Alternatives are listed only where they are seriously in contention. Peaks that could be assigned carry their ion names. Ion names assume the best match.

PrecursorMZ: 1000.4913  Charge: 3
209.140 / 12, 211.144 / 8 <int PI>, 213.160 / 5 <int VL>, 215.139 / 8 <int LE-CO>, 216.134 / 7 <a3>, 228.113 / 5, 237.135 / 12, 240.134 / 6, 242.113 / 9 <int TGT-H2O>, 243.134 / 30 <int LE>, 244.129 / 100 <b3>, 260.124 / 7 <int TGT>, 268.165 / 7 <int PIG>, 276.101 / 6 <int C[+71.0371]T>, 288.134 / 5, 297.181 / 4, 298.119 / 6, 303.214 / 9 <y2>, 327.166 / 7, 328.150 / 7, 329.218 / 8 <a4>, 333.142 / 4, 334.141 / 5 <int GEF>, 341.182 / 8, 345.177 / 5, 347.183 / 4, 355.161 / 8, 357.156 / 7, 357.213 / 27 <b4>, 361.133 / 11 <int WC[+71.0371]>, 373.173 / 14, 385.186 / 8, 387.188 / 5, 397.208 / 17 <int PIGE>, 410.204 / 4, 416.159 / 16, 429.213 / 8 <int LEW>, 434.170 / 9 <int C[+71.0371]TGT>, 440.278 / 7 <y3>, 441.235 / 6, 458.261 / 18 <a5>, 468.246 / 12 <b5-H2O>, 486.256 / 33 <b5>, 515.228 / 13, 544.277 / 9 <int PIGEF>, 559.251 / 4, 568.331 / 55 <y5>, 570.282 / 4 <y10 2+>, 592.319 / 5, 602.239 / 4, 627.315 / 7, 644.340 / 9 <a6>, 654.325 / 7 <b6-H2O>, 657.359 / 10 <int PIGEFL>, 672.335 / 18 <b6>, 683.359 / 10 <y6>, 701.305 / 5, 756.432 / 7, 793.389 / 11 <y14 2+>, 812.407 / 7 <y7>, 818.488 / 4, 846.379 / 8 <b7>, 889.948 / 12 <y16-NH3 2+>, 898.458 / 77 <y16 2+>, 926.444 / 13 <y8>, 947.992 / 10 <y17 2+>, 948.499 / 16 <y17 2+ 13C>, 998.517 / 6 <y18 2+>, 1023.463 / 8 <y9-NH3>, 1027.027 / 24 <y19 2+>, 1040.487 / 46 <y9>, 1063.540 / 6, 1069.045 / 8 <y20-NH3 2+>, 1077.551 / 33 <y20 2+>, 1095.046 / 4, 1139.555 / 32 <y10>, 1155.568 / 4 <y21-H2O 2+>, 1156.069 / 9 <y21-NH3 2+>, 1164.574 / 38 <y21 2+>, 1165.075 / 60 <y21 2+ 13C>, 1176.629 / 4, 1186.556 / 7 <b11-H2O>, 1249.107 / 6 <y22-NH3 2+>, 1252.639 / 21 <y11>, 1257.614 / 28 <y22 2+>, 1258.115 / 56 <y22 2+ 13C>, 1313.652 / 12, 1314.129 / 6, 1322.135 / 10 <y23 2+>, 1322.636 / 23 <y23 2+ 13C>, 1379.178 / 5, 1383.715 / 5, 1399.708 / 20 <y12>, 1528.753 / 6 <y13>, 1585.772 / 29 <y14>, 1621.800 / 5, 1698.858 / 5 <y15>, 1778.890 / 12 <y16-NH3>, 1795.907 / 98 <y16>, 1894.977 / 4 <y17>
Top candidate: SGVLEWC[+71.0371]TGTVPIGEFLVNNEDGAHKR [0.90]
PTMs: propionamide on C7 | Formula: C131H203N37O42S | Share of listed intensity explained: 83% | Bond coverage: 22 of 26 | From protein: Serine-protein kinase ATM (ATM, Q13315) | Organism: Homo sapiens | Precursor neutral mass: 2998.452 Da | Order not fixed by the main ion series: S1-V3, G23-A24, K26-R27

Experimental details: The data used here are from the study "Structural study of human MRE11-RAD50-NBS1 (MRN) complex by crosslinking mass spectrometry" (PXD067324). organism=Homo sapiens. Sample details: material: purified recombinant MRN complex with ATM and DNA; strain: Expi293F (expression host); treatment: BS3 crosslinking with 80 bp dsDNA, ATP and ATM; extract: in-gel trypsin digest. Digestion was done with trypsin. Acquisition instrument: Orbitrap Exploris 480. Multiply charged fragments may be listed at their singly charged m/z, since the data were charge-deconvoluted.